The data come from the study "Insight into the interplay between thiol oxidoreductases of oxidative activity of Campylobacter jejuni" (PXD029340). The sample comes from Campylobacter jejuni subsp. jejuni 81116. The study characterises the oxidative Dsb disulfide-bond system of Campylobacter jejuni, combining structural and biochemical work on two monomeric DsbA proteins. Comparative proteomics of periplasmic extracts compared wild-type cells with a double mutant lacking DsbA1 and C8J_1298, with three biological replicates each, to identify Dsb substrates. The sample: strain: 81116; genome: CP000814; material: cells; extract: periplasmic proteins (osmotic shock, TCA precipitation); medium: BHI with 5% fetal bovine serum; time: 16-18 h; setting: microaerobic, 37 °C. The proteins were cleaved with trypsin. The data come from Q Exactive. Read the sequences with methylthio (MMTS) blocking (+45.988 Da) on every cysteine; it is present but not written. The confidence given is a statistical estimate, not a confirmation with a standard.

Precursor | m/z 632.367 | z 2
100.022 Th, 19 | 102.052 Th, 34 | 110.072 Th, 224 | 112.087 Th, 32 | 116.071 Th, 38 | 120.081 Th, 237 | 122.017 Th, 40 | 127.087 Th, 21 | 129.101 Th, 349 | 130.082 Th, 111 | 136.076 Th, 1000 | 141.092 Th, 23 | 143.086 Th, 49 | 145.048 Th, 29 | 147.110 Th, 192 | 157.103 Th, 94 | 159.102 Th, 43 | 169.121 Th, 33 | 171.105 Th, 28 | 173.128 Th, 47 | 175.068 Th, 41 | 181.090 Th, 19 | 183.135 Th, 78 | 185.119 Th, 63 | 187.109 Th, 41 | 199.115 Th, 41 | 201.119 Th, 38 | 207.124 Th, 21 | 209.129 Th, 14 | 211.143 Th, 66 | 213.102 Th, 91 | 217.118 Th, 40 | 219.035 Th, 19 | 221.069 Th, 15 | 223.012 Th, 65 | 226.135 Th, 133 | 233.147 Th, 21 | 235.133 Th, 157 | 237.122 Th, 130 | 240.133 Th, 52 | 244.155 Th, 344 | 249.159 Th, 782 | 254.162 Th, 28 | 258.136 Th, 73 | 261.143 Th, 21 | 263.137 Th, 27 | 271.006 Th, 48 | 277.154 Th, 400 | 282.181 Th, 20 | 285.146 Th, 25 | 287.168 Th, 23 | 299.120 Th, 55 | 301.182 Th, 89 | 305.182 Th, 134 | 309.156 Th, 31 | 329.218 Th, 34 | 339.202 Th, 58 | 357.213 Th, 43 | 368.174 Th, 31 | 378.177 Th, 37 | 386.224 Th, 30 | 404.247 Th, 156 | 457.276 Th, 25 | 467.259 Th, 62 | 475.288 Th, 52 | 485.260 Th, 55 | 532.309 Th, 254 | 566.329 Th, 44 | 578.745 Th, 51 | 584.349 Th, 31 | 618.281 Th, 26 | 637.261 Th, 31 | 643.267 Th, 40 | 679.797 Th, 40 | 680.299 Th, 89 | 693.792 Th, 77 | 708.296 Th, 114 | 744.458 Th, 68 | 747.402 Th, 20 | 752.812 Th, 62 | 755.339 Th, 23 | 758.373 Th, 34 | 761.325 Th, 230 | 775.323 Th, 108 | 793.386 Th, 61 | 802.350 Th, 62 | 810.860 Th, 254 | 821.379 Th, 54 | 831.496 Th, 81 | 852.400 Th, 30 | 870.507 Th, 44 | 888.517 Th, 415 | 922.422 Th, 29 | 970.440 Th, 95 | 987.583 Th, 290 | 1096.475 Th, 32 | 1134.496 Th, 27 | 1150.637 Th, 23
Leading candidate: LYVGSIVGAVGTK
Chance of being right: 99%
Other candidates: -
Theoretical neutral mass: 1262.7234 Da; Observed mass: 1262.719 Da
Ions assigned: 147.110 is y1 +K | 305.182 is y3 +GT | 404.247 is y4 +V | 475.288 is y5 +A | 532.309 is y6 +G | 744.458 is y8 +IV | 831.496 is y9 +S | 888.517 is y10 +G | 987.583 is y11 +V | 1150.637 is y12 +Y | 277.154 is b2 +LY | 129.101 is y1-H2O | 287.168 is y3-H2O | 457.276 is y5-H2O | 870.507 is y10-H2O | 249.159 is a2 | 263.137 is YV internal | 357.213 is VGSI internal | 136.076 is Imm-Y